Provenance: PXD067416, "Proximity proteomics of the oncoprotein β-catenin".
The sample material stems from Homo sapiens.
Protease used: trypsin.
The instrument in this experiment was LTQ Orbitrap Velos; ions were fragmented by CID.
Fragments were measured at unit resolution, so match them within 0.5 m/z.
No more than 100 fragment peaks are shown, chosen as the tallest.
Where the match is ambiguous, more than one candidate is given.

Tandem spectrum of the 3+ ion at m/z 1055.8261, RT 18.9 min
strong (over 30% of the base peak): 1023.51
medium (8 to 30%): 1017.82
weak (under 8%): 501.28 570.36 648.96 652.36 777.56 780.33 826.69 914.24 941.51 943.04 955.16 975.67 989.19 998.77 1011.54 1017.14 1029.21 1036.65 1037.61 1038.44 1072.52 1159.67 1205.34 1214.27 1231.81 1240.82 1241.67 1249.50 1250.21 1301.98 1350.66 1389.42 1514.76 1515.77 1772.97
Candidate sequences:
1. AAVSHWQQQSYLDSGIHSGATTTAPS(ph)LSGK | tentative
2. AAVSHWQQQSYLDSGIHSGATTTAPSLS(ph)GK | speculative
Same sequence; the site is what is uncertain.
Precursor neutral mass: 3164.456 Da
Identified fragments (first sequence): 1514.76 is b13, 955.16 is b17^2, 998.77 is b18^2, 1249.50 is b24^2, 570.36 is y6-H3PO4, 1072.52 is y12-H3PO4, 1159.67 is y13-H3PO4, 648.96 is y14-H3PO4^2, 777.56 is y17-H3PO4^2, 1301.98 is y25-H3PO4^2, 943.04 is y27-H3PO4^3, 1017.82 is b19-H2O^2, 1240.82 is b24-H2O^2, 1023.51 is p-H3PO4^3, 1515.77 is b13 isotope